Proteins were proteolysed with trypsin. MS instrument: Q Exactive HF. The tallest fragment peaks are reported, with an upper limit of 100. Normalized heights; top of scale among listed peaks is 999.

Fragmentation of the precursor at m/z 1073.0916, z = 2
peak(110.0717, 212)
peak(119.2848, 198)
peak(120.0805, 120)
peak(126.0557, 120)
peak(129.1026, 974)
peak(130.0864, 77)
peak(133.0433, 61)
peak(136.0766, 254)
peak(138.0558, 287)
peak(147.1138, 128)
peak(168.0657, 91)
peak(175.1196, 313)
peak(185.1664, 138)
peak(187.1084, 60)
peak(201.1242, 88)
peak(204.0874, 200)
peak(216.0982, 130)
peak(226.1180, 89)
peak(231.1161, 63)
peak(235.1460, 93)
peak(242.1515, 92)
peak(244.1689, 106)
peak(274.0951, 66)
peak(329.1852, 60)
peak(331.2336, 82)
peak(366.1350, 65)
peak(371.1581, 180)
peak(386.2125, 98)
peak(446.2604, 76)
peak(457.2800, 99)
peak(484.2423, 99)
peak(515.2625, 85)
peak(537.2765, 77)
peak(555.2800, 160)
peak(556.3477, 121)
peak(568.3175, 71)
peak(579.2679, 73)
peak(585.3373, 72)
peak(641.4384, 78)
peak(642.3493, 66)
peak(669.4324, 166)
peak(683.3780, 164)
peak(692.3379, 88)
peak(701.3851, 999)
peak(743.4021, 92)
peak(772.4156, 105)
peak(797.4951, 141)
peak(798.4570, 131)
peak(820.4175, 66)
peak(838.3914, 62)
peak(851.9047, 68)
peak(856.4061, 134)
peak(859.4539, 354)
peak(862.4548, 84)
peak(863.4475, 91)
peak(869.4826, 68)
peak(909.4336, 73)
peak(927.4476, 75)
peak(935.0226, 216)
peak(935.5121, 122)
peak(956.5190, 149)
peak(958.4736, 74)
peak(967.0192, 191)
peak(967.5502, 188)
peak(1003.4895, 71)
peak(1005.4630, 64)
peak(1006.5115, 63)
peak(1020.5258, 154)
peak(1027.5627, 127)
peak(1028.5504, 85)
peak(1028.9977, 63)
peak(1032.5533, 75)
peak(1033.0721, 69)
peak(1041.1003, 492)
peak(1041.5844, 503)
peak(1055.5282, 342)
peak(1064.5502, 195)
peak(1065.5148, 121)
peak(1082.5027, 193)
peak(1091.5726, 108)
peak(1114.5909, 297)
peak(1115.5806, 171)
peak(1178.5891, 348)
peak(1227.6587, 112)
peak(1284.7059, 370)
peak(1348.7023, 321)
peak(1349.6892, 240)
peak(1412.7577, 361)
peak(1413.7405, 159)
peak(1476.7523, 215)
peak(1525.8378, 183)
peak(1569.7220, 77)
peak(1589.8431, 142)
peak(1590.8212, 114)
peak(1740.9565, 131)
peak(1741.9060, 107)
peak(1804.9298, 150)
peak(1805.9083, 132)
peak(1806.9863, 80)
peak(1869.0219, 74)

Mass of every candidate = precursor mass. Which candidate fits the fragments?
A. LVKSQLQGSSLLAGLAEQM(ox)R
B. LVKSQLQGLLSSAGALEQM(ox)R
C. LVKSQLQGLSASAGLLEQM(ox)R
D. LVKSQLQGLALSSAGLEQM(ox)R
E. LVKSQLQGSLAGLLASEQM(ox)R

Selected: C, LVKSQLQGLSASAGLLEQM(ox)R.

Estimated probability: 99%
Matched peaks: [(175.12, "y1"), (185.17, "a2"), (216.10, "SAG internal"), (242.15, "AGL internal"), (329.19, "SQL internal"), (457.28, "KSQL internal"), (515.26, "y4-CH4SO"), (537.28, "y10-H2O^2"), (556.35, "b5"), (579.27, "y4"), (641.44, "a6"), (669.43, "b6"), (692.34, "y5"), (797.50, "b7"), (798.46, "y7-CH4SO"), (859.45, "y16^2"), (862.45, "y7"), (935.02, "y18-CH4SO^2"), (956.52, "y9-CH4SO"), (967.02, "y18^2"), (1003.49, "y9-NH3"), (1020.53, "y9"), (1027.56, "y10-CH4SO"), (1041.10, "p-CH4SO^2"), (1091.57, "y10"), (1114.59, "y11-CH4SO"), (1178.59, "y11"), (1284.71, "y13-CH4SO"), (1348.70, "y13"), (1412.76, "y14-CH4SO"), (1476.75, "y14"), (1525.84, "y15-CH4SO"), (1589.84, "y15"), (1804.93, "y17"), (1806.99, "b18-NH3"), (1869.02, "y18-CH4SO")]